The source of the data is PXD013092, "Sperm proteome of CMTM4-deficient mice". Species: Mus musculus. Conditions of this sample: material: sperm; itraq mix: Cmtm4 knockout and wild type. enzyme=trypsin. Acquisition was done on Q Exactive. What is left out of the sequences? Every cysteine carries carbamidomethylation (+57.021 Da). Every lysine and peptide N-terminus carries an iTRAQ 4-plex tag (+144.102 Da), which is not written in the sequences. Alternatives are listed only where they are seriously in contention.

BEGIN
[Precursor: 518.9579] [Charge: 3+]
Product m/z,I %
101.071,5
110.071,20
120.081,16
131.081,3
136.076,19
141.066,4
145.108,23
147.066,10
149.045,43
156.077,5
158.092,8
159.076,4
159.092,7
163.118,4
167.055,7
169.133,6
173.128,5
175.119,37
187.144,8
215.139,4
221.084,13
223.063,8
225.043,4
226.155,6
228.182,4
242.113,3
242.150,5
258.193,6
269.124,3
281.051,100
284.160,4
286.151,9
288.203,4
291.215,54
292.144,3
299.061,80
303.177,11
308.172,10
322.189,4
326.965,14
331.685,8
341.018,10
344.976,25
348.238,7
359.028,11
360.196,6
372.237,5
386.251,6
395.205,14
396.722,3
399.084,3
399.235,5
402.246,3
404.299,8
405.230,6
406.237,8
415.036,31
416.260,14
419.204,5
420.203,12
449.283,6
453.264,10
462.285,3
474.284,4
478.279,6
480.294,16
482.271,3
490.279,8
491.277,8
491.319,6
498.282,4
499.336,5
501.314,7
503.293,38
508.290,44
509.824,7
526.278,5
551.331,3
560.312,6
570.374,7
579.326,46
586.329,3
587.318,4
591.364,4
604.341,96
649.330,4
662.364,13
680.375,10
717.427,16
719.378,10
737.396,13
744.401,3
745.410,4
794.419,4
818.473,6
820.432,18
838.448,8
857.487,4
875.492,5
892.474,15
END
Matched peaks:
175.12	y1
303.18	y2
416.26	y3
503.29	y4
604.34	y5
717.43	y6
818.47	y7
875.49	y8
308.17	b1
395.21	b2
508.29	b3
579.33	b4
680.38	b5
737.40	b6
838.45	b7
158.09	y1-NH3
286.15	y2-NH3
399.24	y3-NH3
586.33	y5-H2O
587.32	y5-NH3
857.49	y8-H2O
490.28	b3-H2O
662.36	b5-H2O
719.38	b6-H2O
820.43	b7-H2O
480.29	a3
551.33	a4
101.07	Q immonium
136.08	Y immonium
145.11	cleaved tag
Possible sequences:
  YSLATGTITSLQR, 0.99
Modified residues: only the fixed ones; Theoretical neutral mass: 1553.8535 Da; Matched intensity: 41%; Bond coverage: 12 of 12; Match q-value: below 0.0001; Protein match: Coiled-coil domain-containing protein 27 (Ccdc27, Q3V036); Residues the ladder does not order: none